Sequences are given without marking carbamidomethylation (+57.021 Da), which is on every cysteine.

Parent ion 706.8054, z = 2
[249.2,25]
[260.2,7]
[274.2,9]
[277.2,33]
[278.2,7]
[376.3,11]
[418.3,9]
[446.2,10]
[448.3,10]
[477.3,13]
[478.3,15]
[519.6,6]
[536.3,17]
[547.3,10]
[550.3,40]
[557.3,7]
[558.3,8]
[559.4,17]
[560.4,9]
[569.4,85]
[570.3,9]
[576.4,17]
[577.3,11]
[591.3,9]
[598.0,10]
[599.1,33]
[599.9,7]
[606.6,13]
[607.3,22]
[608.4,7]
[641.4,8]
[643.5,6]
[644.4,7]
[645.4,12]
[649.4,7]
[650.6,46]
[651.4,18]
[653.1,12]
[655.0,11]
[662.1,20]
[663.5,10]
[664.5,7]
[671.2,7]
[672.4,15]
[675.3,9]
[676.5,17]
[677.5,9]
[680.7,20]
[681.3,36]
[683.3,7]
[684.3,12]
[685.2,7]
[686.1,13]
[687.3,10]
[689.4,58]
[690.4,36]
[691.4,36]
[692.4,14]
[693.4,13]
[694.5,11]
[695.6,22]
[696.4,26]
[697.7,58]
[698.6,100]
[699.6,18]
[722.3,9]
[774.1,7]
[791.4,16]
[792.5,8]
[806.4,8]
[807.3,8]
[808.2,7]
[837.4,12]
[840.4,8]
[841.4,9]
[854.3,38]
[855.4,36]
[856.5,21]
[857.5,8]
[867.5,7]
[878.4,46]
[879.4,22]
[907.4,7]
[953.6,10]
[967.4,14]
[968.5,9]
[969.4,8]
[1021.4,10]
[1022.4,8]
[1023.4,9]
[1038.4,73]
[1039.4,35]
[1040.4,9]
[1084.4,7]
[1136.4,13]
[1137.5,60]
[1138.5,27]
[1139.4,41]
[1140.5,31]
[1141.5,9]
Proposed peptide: LCGDLYDQDASR
ID confidence: secure, 99%
Modified residues: only the fixed ones
Chemical formula: C57H89N17O23S
Theoretical neutral mass: 1411.6038 Da
Mass error: -5.3 ppm
Explained intensity: 24%
Backbone bonds with an ion: 7 of 11
Precursor neutral mass: 1411.596 Da
Order not shown by the fragments: G3-D4, D9-R12
Peak labels: 274.2 = b2, 446.2 = b4, 448.3 = y4, 558.3 = y5-H2O, 559.4 = b5, 576.4 = y5, 641.4 = y11-H2O 2+, 650.6 = y11 2+, 697.7 = p-H2O 2+, 698.6 = p-NH3 2+, 722.3 = b6, 837.4 = b7, 854.3 = y7, 967.4 = y8, 968.5 = y8 isotope, 1139.4 = y10, 1140.5 = y10 isotope

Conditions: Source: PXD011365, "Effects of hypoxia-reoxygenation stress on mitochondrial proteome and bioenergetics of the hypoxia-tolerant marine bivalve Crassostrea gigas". The sample was prepared from Magallana gigas. Recorded for this sample: material: gill mitochondria; extract: phosphoprotein-enriched mitochondrial proteins. Digestion enzyme: trypsin. Fragment m/z values are accurate only to about 0.5.